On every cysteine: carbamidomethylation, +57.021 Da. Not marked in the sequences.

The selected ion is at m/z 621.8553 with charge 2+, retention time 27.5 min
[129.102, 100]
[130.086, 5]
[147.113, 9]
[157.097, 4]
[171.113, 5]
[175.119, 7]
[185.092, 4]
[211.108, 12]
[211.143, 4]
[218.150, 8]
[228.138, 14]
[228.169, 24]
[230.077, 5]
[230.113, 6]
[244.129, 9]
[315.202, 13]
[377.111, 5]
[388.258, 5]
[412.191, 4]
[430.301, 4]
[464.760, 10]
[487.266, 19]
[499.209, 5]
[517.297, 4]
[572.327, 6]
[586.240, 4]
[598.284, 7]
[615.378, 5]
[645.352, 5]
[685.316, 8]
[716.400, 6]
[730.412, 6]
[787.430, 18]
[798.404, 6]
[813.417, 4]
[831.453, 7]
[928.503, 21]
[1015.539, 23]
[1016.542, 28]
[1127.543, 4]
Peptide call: VKSPTDGQVIAK, very strong, 99%
Calculated monoisotopic mass: 1241.6980 Da
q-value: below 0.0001
Protein: Dihydroxy-acid dehydratase (ilvD, Q1LEH9)
Position in protein: 153-164
Precursor neutral mass: 1241.696 Da
Assignments: 147.113 (y1) | 218.150 (y2) | 430.301 (y4) | 615.378 (y6) | 730.412 (y7) | 831.453 (y8) | 928.503 (y9) | 464.760 (y9 2+) | 1015.539 (y10) | 572.327 (y11 2+) | 228.169 (b2) | 315.202 (b3) | 813.417 (b8) | 129.102 (y1-H2O) | 130.086 (y1-NH3) | 211.143 (b2-NH3) | 598.284 (internal PTDGQV) | 1016.542 (y10 iso1)

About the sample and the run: Species sampled: Cupriavidus metallidurans CH34. Sample conditions: medium: Tris-buffered mineral salt medium with sodium gluconate. Enzyme used for proteolysis: trypsin. The instrument was Orbitrap Exploris 480, and the fragmentation method was HCD.